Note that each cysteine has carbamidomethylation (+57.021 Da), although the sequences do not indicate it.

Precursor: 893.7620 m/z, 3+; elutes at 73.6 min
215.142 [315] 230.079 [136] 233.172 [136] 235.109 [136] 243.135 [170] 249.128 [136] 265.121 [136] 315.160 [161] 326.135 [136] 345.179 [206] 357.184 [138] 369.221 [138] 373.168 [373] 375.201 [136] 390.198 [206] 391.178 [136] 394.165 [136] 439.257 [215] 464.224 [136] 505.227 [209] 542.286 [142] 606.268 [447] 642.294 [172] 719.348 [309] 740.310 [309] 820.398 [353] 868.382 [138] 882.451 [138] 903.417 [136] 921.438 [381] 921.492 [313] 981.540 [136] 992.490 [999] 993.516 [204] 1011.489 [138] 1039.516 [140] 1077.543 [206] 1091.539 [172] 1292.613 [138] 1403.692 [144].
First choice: ELITFYDNVYENSVATTLTDQDK (0.90)
Modified residues: none
Formula: C118H179N27O44
Calculated monoisotopic mass: 2678.2599 Da
Error: +1.6 ppm
Share of listed intensity explained: 55%
Bonds covered: 10 of 22
Measured neutral mass: 2678.264 Da
Order taken from the database: E1-L2, I3-E11, N12-S13, Q21-K23
Matched peaks: a2 at 215.142, b2 at 243.135, y3-17 at 373.168, y3 at 390.198, b4-18 at 439.257, y4 at 505.227, y5 at 606.268, y6 at 719.348, y7 at 820.398, y8-18 at 903.417, y8 at 921.438, y9 at 992.490, b9-18 at 1077.543, y10 at 1091.539, y12 at 1292.613, y13-18 at 1403.692

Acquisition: This one is from Oncorhynchus mykiss. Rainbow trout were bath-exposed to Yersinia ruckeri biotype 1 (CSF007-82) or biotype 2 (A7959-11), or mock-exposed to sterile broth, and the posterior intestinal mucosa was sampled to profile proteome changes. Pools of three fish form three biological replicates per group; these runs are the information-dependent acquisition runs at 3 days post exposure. For digestion, trypsin was used. Source instrument: TripleTOF 5600.